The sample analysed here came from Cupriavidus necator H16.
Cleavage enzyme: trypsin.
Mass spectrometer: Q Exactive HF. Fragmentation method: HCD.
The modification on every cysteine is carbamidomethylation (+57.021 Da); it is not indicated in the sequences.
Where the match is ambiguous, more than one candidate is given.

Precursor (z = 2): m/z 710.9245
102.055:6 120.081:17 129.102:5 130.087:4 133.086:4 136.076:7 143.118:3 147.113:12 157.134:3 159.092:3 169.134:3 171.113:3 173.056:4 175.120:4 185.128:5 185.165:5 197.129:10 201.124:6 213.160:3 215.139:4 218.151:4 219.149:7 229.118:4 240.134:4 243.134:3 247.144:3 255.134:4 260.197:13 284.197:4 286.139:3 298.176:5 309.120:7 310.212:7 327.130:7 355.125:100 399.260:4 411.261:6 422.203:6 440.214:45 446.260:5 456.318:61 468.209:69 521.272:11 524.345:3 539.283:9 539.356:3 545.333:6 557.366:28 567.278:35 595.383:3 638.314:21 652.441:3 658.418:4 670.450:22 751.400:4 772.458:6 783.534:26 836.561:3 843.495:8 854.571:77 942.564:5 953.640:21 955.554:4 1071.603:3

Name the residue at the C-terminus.
K (lysine).

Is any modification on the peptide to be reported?
Yes, this peptide has cyclisation to pyroglutamate on the N-terminus.

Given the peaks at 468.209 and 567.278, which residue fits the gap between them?
The observed gap, 99.069, agrees with the residue mass of valine (V), 99.068.

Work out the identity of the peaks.
| m/z | ion |
|---|---|
| 147.11 | y1 |
| 260.20 | y2 |
| 456.32 | y4 |
| 557.37 | y5 |
| 670.45 | y6 |
| 783.53 | y7 |
| 854.57 | y8 |
| 953.64 | y9 |
| 355.13 | b4 |
| 468.21 | b5 |
| 567.28 | b6 |
| 638.31 | b7 |
| 751.40 | b8 |
| 129.10 | y1-H2O |
| 130.09 | y1-NH3 |
| 539.36 | y5-H2O |
| 652.44 | y6-H2O |
| 836.56 | y8-H2O |
| 327.13 | a4 |
| 440.21 | a5 |
| 539.28 | a6 |
| 143.12 | VA-CO internal |
| 157.13 | AL-CO internal |
| 169.13 | PV-CO internal |
| 171.11 | VA internal |
| 173.06 | GD internal |
| 185.13 | AL internal |
| 185.17 | LV-CO internal |
| 197.13 | PV internal |
| 201.12 | DL-CO internal |
| 213.16 | LV internal |
| 215.14 | LT internal |
| 229.12 | DL internal |
| 284.20 | LVA internal |
| 286.14 | GDL internal |
| 298.18 | TPV internal |
| 310.21 | PVI internal |
| 399.26 | ALLT internal |
| 411.26 | LTPV internal |

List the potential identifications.
(pyro)-QAGDLVALLTPVIK [high]

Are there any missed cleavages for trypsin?
None.

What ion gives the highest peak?
m/z 355.125 = b4; the first 4 residues (QAGD), charge 1+.

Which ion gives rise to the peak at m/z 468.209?
At m/z 468.209 the ion is b5, which denotes the first 5 residues (QAGDL), charge 1+.